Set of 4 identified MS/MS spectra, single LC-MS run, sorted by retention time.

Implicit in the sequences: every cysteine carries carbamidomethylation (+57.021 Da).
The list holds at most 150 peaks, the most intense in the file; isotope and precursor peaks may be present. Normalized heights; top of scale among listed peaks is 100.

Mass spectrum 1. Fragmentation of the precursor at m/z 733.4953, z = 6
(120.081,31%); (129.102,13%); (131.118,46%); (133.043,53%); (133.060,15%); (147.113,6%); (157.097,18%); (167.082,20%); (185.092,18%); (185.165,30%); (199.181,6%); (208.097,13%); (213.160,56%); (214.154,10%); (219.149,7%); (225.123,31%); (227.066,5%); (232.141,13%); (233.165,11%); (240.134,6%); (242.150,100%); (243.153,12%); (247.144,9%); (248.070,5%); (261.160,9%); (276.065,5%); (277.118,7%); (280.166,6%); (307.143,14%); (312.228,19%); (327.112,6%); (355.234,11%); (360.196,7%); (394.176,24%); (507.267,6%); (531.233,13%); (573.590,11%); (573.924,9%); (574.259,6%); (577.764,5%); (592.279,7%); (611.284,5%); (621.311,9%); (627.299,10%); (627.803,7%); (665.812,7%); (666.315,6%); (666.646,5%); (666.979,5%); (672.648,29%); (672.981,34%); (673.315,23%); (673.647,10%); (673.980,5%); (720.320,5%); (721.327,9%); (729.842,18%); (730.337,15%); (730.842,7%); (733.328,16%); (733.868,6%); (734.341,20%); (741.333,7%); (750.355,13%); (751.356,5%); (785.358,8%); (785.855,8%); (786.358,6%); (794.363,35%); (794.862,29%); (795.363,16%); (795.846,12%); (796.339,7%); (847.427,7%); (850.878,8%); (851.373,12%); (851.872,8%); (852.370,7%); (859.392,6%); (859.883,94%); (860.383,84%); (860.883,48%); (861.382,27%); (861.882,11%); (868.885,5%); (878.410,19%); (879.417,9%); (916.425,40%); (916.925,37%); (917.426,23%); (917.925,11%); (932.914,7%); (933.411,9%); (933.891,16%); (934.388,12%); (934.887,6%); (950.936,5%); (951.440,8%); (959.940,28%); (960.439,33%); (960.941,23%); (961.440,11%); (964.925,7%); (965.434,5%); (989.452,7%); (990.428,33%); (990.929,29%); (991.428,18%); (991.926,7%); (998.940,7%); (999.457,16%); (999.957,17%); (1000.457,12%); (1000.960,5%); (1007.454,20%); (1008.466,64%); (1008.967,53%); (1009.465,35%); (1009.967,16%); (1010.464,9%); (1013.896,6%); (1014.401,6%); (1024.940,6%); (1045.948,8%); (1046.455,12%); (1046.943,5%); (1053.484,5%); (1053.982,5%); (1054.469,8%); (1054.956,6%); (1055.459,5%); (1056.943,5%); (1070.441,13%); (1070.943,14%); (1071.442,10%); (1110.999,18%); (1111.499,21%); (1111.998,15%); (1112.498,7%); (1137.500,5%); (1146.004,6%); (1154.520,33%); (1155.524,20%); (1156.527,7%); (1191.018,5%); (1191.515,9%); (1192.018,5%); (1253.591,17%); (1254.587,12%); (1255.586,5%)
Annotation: 242.150 -> b2+, 859.883 -> y13++, 860.383 -> y13++ isotope, 1008.466 -> y16++, 133.043 -> Imm-C(cam), 1008.967 -> y16++ isotope, 860.883 -> y13++ 2nd isotope, 916.425 -> y14++, 916.925 -> y14++ isotope, 1009.465 -> y16++ 2nd isotope, 794.363 -> y12++, 672.981 -> y16+++ isotope, 960.439 -> y15++ isotope, 225.123 -> b2-NH3+, 120.081 -> Imm-F, 672.648 -> y16+++, 794.862 -> y12++ isotope, 959.940 -> y15++, 861.382 -> y13++ 3rd isotope, 394.176 -> y3+, 917.426 -> y14++ 2nd isotope, 960.941 -> y15++ 2nd isotope, 673.315 -> y16+++ 2nd isotope, 1111.499 -> b19++ isotope, 167.082 -> int. PS-H2O, 157.097 -> int. PS-CO, 185.092 -> int. PS, 1110.999 -> b19++, 729.842 -> y11++, 999.957 -> y16-H2O++ isotope, 999.457 -> y16-H2O++, 1009.967 -> y16++ 3rd isotope, 795.363 -> y12++ 2nd isotope, 1111.998 -> b19++ 2nd isotope, 730.337 -> y11++ isotope, 307.143 -> y2+, 531.233 -> y4+, 129.102 -> y1-H2O+, 851.373 -> y13-NH3++, 243.153 -> b2+ isotope, 1000.457 -> y16-H2O++ 2nd isotope, 233.165 -> int. IF-CO, 961.440 -> y15++ 3rd isotope, 355.234 -> b3+, 917.925 -> y14++ 3rd isotope, 573.590 -> y13+++, 673.647 -> y16+++ 3rd isotope, 214.154 -> a2+, 573.924 -> y13+++ isotope, 261.160 -> int. IF, 1191.515 -> b20++ isotope, 721.327 -> y11-NH3++, 785.358 -> y12-H2O++, 850.878 -> y13-H2O++, 951.440 -> y15-H2O++ isotope, 785.855 -> y12-H2O++ isotope, 851.872 -> y13-NH3++ isotope, 1112.498 -> b19++ 3rd isotope, 665.812 -> y10++, 277.118 -> int. FE, 741.333 -> y6-H2O+, 730.842 -> y11++ 2nd isotope, 592.279 -> y9++, 852.370 -> y13-NH3++ 2nd isotope, 147.113 -> y1+, 574.259 -> y13+++ 2nd isotope, 786.358 -> y12-H2O++ 2nd isotope, 666.315 -> y10++ isotope, 1146.004 -> y18++, 1053.982 -> b18++ isotope, 1191.018 -> b20++, 276.065 -> int. DC, 950.936 -> y15-H2O++, 611.284 -> y14+++, 1000.960 -> y16-H2O++ 3rd isotope, 248.070 -> int. SC, 1053.484 -> b18++, 1192.018 -> b20++ 2nd isotope
Match: LQIFEKGDFNGQMHETTEDCPSIMEQFHMREVHSCK
Certainty: probable
Species: Bos taurus
Neutral mass: 4394.928 Da
Another precursor seems to contribute: LVVFEQENFQGR/2 at m/z 733.38, with 213.160 -> b2+, 232.141 -> y2+, 312.228 -> b3+, 507.267 -> y4+, 621.311 -> y5+, 750.355 -> y6+, 878.410 -> y7+, 1007.454 -> y8+, 1154.520 -> y9+, 1253.591 -> y10+

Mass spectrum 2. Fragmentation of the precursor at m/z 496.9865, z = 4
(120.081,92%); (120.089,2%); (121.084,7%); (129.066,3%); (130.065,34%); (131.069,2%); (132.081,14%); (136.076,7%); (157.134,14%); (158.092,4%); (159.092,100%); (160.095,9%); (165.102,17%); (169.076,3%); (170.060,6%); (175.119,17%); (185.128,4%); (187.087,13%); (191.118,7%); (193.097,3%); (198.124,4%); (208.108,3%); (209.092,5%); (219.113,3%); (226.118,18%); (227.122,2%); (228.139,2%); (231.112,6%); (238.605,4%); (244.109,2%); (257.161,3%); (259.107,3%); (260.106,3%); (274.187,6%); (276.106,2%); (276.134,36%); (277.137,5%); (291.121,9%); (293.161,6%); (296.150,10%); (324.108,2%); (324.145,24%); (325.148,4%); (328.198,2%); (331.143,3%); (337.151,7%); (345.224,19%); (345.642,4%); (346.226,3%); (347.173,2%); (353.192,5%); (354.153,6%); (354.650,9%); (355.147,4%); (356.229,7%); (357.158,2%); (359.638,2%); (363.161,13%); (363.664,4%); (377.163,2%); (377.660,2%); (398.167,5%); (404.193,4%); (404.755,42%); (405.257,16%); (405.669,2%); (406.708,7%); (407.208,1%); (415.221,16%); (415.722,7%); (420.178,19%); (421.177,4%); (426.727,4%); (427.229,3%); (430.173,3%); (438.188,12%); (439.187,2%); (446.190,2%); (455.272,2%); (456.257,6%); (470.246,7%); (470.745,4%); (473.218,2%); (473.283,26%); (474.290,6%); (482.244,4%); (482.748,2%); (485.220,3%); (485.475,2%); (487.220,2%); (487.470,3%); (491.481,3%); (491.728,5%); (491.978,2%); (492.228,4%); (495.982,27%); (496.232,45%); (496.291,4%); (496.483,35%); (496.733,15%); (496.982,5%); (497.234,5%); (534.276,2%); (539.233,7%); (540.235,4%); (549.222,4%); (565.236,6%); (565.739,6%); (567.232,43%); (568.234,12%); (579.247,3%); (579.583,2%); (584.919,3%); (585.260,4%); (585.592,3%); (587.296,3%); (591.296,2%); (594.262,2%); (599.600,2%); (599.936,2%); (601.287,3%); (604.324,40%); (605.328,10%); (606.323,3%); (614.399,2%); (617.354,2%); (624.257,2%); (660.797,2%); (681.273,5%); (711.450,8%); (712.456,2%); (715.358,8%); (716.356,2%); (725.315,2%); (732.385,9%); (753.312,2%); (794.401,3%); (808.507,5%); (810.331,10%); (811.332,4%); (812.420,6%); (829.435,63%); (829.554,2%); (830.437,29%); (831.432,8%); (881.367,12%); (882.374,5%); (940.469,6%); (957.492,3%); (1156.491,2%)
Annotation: 159.092 -> Imm-W, 120.081 -> Imm-F, 829.435 -> y7+, 567.232 -> b4+, 604.324 -> y5+, 276.134 -> int. FQ, 830.437 -> y7+ isotope, 473.283 -> y4+, 324.145 -> b2+, 420.178 -> b3-H2O+, 345.224 -> y3+, 226.118 -> int. QP, 175.119 -> y1+, 415.221 -> y7++, 568.234 -> b4+ isotope, 438.188 -> b3+, 881.367 -> b7+, 810.331 -> b6+, 296.150 -> a2+, 605.328 -> y5+ isotope, 160.095 -> Imm-W isotope, 732.385 -> y6+, 715.358 -> y6-NH3+, 415.722 -> y7++ isotope, 121.084 -> Imm-F isotope, 406.708 -> y7-NH3++, 191.118 -> int. AF-CO, 539.233 -> a4+, 274.187 -> y2+, 456.257 -> y4-NH3+, 474.290 -> y4+ isotope, 940.469 -> y8-NH3+, 882.374 -> b7+ isotope, 277.137 -> int. FQ isotope, 198.124 -> int. QP-CO, 158.092 -> y1-NH3+, 325.148 -> b2+ isotope, 540.235 -> a4+ isotope, 811.332 -> b6+ isotope, 404.193 -> int. GAFQ, 549.222 -> b4-H2O+, 430.173 -> int. WNE, 260.106 -> int. QM, 346.226 -> y3+ isotope, 485.220 -> int. QPQM, 257.161 -> y2-NH3+, 219.113 -> int. AF, 957.492 -> y8+, 129.066 -> int. GA, 587.296 -> y5-NH3+, 331.143 -> int. MQA, 716.356 -> y6-NH3+ isotope, 244.109 -> int. WG, 753.312 -> b5+, 227.122 -> int. QP isotope, 357.158 -> int. PQM, 377.163 -> b5++, 328.198 -> y3-NH3+, 439.187 -> b3+ isotope, 455.272 -> y4-H2O+, 347.173 -> int. AFQ, 405.669 -> b6++, 1156.491 -> b9+, 725.315 -> a5+, 407.208 -> y7-NH3++ isotope
Match: HWNEWGAFQPQMQAVR
Certainty: secure
Species: Bos taurus
Neutral mass: 1983.917 Da

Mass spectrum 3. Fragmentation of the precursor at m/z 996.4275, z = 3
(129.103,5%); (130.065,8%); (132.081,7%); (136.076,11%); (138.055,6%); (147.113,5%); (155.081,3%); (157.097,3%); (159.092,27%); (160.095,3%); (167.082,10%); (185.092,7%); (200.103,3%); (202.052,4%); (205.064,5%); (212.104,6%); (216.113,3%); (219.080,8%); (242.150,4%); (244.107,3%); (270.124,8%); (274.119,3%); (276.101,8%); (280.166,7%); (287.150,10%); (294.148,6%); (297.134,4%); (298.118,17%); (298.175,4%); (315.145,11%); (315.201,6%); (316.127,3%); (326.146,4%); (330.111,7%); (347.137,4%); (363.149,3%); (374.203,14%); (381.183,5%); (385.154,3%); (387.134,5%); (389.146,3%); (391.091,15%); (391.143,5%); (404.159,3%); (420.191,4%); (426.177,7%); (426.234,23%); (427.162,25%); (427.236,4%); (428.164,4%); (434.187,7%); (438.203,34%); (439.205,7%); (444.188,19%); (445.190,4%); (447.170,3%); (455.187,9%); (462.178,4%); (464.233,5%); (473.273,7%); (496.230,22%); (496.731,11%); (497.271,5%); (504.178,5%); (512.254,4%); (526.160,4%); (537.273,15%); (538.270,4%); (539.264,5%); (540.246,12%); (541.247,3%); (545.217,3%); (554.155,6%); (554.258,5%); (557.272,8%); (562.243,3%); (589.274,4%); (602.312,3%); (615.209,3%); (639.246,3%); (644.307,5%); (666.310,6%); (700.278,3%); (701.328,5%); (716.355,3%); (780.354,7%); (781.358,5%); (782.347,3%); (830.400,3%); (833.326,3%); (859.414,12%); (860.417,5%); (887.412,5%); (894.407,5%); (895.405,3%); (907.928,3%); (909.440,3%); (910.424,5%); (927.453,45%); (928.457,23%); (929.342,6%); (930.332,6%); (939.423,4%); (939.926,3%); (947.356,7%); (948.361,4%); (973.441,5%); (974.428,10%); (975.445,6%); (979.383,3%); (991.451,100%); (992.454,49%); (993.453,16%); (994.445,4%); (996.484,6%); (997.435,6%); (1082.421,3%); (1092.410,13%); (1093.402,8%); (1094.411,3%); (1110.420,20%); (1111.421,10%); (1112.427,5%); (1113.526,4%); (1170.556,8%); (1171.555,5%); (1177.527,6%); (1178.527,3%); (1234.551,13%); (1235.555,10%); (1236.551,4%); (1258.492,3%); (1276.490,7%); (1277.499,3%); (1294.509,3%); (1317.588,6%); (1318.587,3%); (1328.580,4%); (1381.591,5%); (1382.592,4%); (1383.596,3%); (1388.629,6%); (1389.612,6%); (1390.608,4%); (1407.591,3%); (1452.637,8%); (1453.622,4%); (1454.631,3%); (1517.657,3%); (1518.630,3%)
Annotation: 991.451 -> y9+, 992.454 -> y9+ isotope, 927.453 -> y9-CH4SO+, 438.203 -> y4+, 159.092 -> Imm-W, 427.162 -> b3-NH3+, 928.457 -> y9-CH4SO+ isotope, 426.234 -> int. PSLQ, 496.230 -> y9++, 1110.420 -> b8+, 444.188 -> b3+, 298.118 -> b2-NH3+, 993.453 -> y9+ 2nd isotope, 537.273 -> y5+, 391.091 -> int. CDD, 374.203 -> y4-CH4SO+, 1234.551 -> y11+, 1092.410 -> b8-H2O+, 540.246 -> b4-NH3+, 496.731 -> y9++ isotope, 315.145 -> b2+, 136.076 -> Imm-Y, 167.082 -> int. PS-H2O, 287.150 -> a2+, 1111.421 -> b8+ isotope, 1235.555 -> y11+ isotope, 974.428 -> y9-NH3+, 455.187 -> int. PNNE, 1170.556 -> y11-CH4SO+, 557.272 -> b4+, 276.101 -> int. AM(+15.99)G, 1452.637 -> y13+, 219.080 -> int. AM(+15.99), 473.273 -> y5-CH4SO+, 280.166 -> int. PSL-H2O, 780.354 -> y7+, 439.205 -> y4+ isotope, 185.092 -> int. PS, 947.356 -> b7+, 426.177 -> b3-H2O+, 1276.490 -> b10-H2O+, 212.104 -> int. PN, 294.148 -> y2+, 929.342 -> b7-H2O+, 1388.629 -> y13-CH4SO+, 554.155 -> int. CDDY, 666.310 -> y6+, 1317.588 -> y12-CH4SO+, 930.332 -> b7-NH3+, 1177.527 -> y10+, 381.183 -> y3+, 894.407 -> y8+, 129.103 -> y1-H2O+, 464.233 -> y9-CH4SO++, 504.178 -> int. ICDD, 539.264 -> b4-H2O+, 497.271 -> int. PSLQA, 644.307 -> int. PSLQAM(+15.99), 391.143 -> int. M(+15.99)GW, 1381.591 -> y12+, 1171.555 -> y11-CH4SO+ isotope, 1112.427 -> b8+ 2nd isotope, 554.258 -> int. PNNEV, 205.064 -> int. M(+15.99)G, 147.113 -> y1+, 973.441 -> y9-H2O+, 781.358 -> y7+ isotope, 347.137 -> int. QAM(+15.99), 297.134 -> b2-H2O+, 427.236 -> int. PSLQ isotope, 1382.592 -> y12+ isotope, 445.190 -> b3+ isotope, 428.164 -> b3-NH3+ isotope, 326.146 -> int. PNN, 298.175 -> int. PSL, 1236.551 -> y11+ 2nd isotope, 939.423 -> y17++, 589.274 -> y10++, 1113.526 -> y10-CH4SO+, 948.361 -> b7+ isotope, 242.150 -> int. LQ, 462.178 -> int. AM(+15.99)GW, 420.191 -> y4-H2O+, 200.103 -> int. QA, 1178.527 -> y10+ isotope, 1294.509 -> b10+, 939.926 -> y17++ isotope, 160.095 -> Imm-W isotope, 216.113 -> int. GW-CO, 1383.596 -> y12+ 2nd isotope, 1277.499 -> b10-H2O+ isotope, 716.355 -> y7-CH4SO+, 1082.421 -> a8+, 541.247 -> b4-NH3+ isotope, 895.405 -> y8+ isotope, 1318.587 -> y12-CH4SO+ isotope, 157.097 -> int. VG, 602.312 -> y6-CH4SO+, 1517.657 -> b12-H2O+, 1518.630 -> b12-NH3+, 1407.591 -> b11+, 830.400 -> y8-CH4SO+, 700.278 -> b5-NH3+, 404.159 -> int. QAM(+15.99)G, 244.107 -> int. GW, 316.127 -> int. WE
Match: QWEICDDYPSLQAM(+15.99)GWPNNEVGSM(+15.99)K
Certainty: secure
Species: Bos taurus
Neutral mass: 2986.261 Da

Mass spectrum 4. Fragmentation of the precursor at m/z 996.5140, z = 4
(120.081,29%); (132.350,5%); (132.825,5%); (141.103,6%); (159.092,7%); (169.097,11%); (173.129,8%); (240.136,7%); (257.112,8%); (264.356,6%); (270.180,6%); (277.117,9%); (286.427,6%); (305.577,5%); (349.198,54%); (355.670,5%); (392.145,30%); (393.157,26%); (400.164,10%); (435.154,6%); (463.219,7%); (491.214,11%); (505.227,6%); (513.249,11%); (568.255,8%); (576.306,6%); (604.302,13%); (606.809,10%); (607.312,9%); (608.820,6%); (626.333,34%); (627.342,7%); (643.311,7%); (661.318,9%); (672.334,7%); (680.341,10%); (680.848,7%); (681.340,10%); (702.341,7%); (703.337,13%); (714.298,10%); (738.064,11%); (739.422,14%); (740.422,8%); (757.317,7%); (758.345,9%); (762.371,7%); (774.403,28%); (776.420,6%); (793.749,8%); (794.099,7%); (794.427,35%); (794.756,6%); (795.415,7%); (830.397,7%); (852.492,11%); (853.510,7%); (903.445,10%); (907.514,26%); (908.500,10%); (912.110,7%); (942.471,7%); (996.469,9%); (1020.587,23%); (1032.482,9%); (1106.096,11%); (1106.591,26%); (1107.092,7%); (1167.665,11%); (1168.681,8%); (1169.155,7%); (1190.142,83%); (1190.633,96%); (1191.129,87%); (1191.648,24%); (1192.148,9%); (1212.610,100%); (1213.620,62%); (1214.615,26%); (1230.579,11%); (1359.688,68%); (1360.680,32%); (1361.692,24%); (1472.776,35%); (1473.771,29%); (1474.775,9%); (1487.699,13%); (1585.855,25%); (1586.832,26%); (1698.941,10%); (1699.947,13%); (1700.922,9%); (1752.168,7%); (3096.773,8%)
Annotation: 1212.610 -> y10+, 1190.142 -> y21++, 1359.688 -> y11+, 1213.620 -> y10+ isotope, 1472.776 -> y12+, 626.333 -> int. PACALL, 1360.680 -> y11+ isotope, 392.145 -> b3+, 120.081 -> Imm-F, 1473.771 -> y12+ isotope, 774.403 -> b7+, 1106.591 -> y19++ isotope, 1214.615 -> y10+ 2nd isotope, 1585.855 -> y13+, 1361.692 -> y11+ 2nd isotope, 604.302 -> b5+, 1699.947 -> y14+ isotope, 1487.699 -> b14-H2O+, 169.097 -> int. PA, 513.249 -> int. PACAL, 491.214 -> b4+, 1106.096 -> y19++, 400.164 -> int. APAC, 1698.941 -> y14+, 903.445 -> b8+, 606.809 -> y10++, 680.341 -> y11++, 1032.482 -> b9+, 277.117 -> b2+, 607.312 -> y10++ isotope, 661.318 -> b6+, 1474.775 -> y12+ 2nd isotope, 793.749 -> y21+++, 568.255 -> int. PAPACA, 680.848 -> y11++ isotope, 830.397 -> y6+, 1107.092 -> y19++ 2nd isotope, 627.342 -> int. PACALL isotope, 463.219 -> a4+, 240.136 -> int. APA, 702.341 -> y5+, 643.311 -> b6-H2O+, 141.103 -> int. PA-CO, 270.180 -> int. VLG, 576.306 -> a5+
Match: FEDVLGLEEESLGSVPAPACALLLLFPLTAQHENFR
Certainty: probable
Neutral mass: 3982.027 Da

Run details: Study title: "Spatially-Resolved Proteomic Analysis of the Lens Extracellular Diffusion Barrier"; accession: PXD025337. Organism of origin: Bos taurus. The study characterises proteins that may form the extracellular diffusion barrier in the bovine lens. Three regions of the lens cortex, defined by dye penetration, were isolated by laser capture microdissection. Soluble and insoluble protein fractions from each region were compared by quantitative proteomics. Experimental condition: material: lens cortex (laser capture microdissected). The proteins underwent trypsin digestion. Acquisition: HCD on Q Exactive Plus.